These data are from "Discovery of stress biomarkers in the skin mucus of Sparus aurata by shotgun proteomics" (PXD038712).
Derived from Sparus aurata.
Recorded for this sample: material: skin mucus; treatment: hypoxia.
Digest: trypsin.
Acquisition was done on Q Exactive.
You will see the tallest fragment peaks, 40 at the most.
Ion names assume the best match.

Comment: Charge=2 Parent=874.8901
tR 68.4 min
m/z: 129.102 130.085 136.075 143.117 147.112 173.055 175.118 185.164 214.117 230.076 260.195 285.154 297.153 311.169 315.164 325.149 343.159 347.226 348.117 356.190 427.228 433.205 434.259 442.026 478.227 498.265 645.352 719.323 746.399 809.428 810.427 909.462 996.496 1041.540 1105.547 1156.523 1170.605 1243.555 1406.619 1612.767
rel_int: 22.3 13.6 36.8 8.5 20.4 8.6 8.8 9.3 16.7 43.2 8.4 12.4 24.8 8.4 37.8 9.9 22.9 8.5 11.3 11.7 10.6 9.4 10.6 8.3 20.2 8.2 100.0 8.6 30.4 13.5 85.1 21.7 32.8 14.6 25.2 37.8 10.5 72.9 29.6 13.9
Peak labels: y1 +K (147.112), y2 +L (260.195), y3 +S (347.226), y4 +S (434.259), y6 +PN (645.352), y7 +T (746.399), y8 +Y (909.462), y9 +S (996.496), y10 +C[Carbamidomethyl] (1156.523), y11 +S (1243.555), y12 +Y (1406.619), b2 +GD (173.055), b3 +G (230.076), b4 +L (343.159), y1-H2O (129.102), y1-NH3 (130.085), b4-H2O (325.149), a4 (315.164), imm(Y) (136.075)
Rank 1: GDGLYSC[Carbamidomethyl]SYTPNSSLK
How sure: 0.99
Calculated mass: 1747.7723 Da
Intensity explained: 63%
Bonds covered: 13 of 15
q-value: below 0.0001
Source protein: Filamin B (FLNB, A0A671XTP3)
Species: Sparus aurata
Observed mass: 1747.766 Da